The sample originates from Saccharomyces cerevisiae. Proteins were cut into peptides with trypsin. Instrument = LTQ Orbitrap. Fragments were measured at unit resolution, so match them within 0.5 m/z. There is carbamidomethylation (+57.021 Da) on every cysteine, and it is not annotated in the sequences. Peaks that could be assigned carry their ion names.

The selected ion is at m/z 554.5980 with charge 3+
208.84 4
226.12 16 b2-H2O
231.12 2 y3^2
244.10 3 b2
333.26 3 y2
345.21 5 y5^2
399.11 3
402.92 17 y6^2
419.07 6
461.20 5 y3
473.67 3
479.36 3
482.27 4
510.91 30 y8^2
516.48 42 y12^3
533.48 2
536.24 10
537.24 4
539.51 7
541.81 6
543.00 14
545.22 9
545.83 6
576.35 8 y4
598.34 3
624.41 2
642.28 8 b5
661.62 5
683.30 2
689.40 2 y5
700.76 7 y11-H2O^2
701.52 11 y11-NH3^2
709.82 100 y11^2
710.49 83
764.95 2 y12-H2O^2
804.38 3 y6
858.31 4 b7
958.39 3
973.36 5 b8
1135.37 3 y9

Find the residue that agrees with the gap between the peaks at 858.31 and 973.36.
The gap amounts to 115.05; the matching residue is aspartate (D) at residue mass 115.03.

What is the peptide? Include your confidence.
DKPWDTDDIDKWK (99%)